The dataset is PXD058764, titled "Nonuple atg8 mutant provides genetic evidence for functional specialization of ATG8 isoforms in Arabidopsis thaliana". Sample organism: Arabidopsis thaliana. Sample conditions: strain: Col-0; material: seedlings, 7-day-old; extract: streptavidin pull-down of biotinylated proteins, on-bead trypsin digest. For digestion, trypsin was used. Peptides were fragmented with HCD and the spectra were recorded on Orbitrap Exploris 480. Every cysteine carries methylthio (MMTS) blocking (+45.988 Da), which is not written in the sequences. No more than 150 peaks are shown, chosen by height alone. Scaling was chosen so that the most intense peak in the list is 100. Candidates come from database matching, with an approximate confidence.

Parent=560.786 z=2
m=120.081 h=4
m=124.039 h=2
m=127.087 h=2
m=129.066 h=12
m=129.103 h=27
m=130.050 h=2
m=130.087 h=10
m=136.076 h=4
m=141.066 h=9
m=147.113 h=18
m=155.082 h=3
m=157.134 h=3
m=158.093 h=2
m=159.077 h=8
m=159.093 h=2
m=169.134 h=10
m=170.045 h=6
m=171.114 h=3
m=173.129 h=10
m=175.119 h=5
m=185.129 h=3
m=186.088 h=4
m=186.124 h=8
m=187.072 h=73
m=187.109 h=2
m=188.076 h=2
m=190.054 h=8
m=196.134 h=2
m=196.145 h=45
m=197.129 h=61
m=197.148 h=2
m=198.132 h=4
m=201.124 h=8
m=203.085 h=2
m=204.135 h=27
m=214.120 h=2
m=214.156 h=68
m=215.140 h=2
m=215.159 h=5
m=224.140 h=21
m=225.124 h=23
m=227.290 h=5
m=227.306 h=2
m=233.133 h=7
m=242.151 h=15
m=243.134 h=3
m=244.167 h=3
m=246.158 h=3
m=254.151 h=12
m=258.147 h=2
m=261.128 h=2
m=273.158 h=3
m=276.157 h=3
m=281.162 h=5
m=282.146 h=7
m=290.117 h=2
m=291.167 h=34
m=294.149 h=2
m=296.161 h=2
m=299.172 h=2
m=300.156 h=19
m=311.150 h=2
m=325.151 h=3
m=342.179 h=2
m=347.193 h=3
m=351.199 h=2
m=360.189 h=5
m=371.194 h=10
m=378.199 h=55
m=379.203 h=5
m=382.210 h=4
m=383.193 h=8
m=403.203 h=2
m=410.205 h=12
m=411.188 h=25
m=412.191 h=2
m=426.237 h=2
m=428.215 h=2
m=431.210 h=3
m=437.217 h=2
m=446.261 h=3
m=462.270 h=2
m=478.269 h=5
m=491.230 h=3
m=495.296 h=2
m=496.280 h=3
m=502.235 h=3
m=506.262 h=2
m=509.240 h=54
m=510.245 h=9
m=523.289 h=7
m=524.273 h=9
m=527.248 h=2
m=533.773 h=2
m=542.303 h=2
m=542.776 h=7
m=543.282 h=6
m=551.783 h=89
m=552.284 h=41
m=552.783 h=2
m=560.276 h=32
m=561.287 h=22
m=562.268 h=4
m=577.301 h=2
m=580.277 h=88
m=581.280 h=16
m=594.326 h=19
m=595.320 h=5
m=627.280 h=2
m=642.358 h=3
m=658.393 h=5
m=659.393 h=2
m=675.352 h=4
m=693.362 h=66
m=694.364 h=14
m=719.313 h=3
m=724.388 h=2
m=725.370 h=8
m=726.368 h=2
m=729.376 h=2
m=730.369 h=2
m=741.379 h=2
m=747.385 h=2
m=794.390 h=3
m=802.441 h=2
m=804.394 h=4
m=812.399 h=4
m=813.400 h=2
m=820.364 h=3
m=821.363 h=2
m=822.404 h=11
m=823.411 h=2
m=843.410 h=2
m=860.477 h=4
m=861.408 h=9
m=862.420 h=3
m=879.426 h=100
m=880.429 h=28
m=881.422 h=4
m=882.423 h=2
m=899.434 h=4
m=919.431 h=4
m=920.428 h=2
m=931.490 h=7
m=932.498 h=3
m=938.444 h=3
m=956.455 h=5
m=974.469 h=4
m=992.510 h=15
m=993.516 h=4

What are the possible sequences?
  QLGELAMSSGK - almost certain

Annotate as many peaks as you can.
129.103 -> y1-H2O; 130.087 -> y1-NH3; 147.113 -> y1; 157.134 -> LA-CO internal; 159.077 -> GE-CO internal; 171.114 -> LG internal; 185.129 -> LA internal; 186.124 -> y2-H2O; 187.072 -> GE internal; 187.109 -> y2-NH3; 188.076 -> GE internal isotope; 203.085 -> AM internal; 204.135 -> y2; 214.156 -> a2; 215.140 -> EL-CO internal; 215.159 -> a2 isotope; 224.140 -> b2-H2O; 225.124 -> b2-NH3; 242.151 -> b2; 243.134 -> EL internal; 273.158 -> y3-H2O; 281.162 -> b3-H2O; 282.146 -> b3-NH3; 290.117 -> AMS internal; 291.167 -> y3; 299.172 -> b3; 300.156 -> LGE internal; 360.189 -> y4-H2O; 371.194 -> GELA internal; 378.199 -> y4; 379.203 -> y4 isotope; 403.203 -> LAMS internal; 410.205 -> b4-H2O; 411.188 -> b4-NH3; 412.191 -> b4-NH3 isotope; 428.215 -> b4; 431.210 -> y9-H2O(2+); 491.230 -> y5-H2O; 509.240 -> y5; 510.245 -> y5 isotope; 523.289 -> b5-H2O; 524.273 -> b5-NH3; 551.783 -> prec-H2O(2+); 552.284 -> prec-H2O(2+) isotope; 552.783 -> prec-H2O(2+) 2nd isotope; 580.277 -> y6; 581.280 -> y6 isotope; 594.326 -> b6-H2O; 675.352 -> y7-H2O; 693.362 -> y7; 694.364 -> y7 isotope; 725.370 -> b7-H2O; 726.368 -> b7-H2O isotope; 804.394 -> y8-H2O; 812.399 -> b8-H2O; 813.400 -> b8-H2O isotope; 822.404 -> y8; 823.411 -> y8 isotope; 861.408 -> y9-H2O; 879.426 -> y9; 880.429 -> y9 isotope; 899.434 -> b9-H2O; 956.455 -> b10-H2O; 974.469 -> b10; 992.510 -> y10; 993.516 -> y10 isotope

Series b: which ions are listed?
b2, b3, b4 and b10.